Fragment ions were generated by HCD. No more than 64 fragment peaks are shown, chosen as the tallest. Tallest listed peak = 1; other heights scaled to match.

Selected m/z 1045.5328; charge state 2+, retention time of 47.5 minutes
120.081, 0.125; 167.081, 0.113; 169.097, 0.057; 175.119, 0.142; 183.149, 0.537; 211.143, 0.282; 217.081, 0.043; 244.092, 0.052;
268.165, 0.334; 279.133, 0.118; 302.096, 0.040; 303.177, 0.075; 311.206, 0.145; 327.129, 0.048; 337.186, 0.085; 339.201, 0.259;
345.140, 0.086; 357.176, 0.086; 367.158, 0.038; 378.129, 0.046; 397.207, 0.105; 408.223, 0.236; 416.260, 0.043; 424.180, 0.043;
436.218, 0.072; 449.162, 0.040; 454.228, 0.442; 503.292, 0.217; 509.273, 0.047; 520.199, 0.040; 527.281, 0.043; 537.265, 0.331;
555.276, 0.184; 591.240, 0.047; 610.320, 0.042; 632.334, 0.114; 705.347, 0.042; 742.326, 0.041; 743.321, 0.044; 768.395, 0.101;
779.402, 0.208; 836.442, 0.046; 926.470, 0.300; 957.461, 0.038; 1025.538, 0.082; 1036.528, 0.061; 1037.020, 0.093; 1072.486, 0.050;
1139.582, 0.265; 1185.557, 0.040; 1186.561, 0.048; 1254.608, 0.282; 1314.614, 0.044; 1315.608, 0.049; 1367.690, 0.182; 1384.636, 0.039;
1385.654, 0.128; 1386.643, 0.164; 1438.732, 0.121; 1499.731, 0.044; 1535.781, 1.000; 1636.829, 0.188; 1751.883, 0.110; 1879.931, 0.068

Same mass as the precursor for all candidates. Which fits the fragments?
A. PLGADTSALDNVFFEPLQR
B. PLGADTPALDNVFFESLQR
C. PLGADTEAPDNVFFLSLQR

B, peptide PLGADTPALDNVFFESLQR.

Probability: 0.99
Assignments:
| m/z | ion |
|---|---|
| 120.081 | imm(F) |
| 169.097 | internal PA |
| 175.119 | y1 |
| 183.149 | a2 |
| 211.143 | b2 |
| 217.081 | internal DT |
| 244.092 | internal GAD |
| 268.165 | b3 |
| 303.177 | y2 |
| 311.206 | a4 |
| 339.201 | b4 |
| 345.140 | internal GADT |
| 357.176 | internal LGAD |
| 397.207 | internal PALD |
| 416.260 | y3 |
| 436.218 | b5-H2O |
| 454.228 | b5 |
| 503.292 | y4 |
| 527.281 | a6 |
| 537.265 | b6-H2O |
| 555.276 | b6 |
| 610.320 | internal PALDNV |
| 632.334 | y5 |
| 768.395 | y13^2 |
| 779.402 | y6 |
| 836.442 | b9 |
| 926.470 | y7 |
| 1025.538 | y8 |
| 1036.528 | precursor-H2O^2 |
| 1037.020 | precursor-NH3^2 |
| 1139.582 | y9 |
| 1254.608 | y10 |
| 1367.690 | y11 |
| 1438.732 | y12 |
| 1535.781 | y13 |
| 1636.829 | y14 |